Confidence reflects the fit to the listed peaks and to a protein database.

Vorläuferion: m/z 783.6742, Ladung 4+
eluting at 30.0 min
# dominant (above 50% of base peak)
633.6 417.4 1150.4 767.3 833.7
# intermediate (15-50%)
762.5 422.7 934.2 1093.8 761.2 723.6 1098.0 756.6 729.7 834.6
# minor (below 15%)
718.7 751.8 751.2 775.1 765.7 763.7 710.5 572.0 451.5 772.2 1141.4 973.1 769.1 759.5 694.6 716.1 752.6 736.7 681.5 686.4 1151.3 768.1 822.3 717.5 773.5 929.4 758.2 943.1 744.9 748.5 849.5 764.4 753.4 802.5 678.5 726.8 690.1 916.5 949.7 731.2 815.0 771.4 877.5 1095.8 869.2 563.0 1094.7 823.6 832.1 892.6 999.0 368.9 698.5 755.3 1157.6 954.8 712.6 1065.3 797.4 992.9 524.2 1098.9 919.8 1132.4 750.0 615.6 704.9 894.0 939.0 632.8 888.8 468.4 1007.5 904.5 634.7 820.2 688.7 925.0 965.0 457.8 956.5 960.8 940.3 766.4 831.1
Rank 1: K[TMTpro]TGSPGGPGVSGGSPAGGAGGGSSGLPPSTK[TMTpro] 80%; or another sequence or form 20%
Explained peaks:
| m/z | ion |
|---|---|
| 451.5 | y1 |
| 736.7 | y4 |
| 833.7 | y5 |
| 710.5 | y13++ |
| 767.3 | y15++ |
| 678.5 | b4 |
| 572.0 | b10++ |
| 716.1 | b14++ |
| 1093.8 | b25++ |
| 1150.4 | b26++ |
| 718.7 | y4-H2O |
| 1141.4 | b26-H2O++ |
| 834.6 | y5 isotope |

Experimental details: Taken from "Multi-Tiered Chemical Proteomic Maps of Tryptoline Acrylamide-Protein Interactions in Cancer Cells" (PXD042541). Taxonomy: Homo sapiens. The sample: strain: Ramos; material: cells. Protease used: trypsin. Fragmentation method: CID. Fragment masses are of low resolution, good to about 0.5 m/z.